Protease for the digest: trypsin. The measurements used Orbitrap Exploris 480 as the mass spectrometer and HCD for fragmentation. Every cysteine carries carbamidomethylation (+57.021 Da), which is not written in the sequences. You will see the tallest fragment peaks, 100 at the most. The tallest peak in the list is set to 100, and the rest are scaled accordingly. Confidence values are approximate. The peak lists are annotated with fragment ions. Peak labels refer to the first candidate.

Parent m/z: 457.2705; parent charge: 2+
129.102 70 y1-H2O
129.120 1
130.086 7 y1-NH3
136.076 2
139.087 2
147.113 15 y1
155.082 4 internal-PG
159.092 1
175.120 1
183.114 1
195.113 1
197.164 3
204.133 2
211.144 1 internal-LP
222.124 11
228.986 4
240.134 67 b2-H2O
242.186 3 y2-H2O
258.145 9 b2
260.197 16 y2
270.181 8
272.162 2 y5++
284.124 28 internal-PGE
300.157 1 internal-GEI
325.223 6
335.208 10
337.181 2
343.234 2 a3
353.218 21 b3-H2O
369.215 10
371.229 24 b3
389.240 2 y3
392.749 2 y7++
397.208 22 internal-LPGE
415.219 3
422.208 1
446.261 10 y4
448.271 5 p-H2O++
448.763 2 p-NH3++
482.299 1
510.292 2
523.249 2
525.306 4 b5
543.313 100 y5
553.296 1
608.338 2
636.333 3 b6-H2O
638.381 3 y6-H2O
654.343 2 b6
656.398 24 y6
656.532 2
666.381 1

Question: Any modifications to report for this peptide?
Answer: The answer is no.

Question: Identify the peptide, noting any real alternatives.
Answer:
  EKLPGEIK (confident)

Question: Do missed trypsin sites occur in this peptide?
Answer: The sequence shows 1: after K2.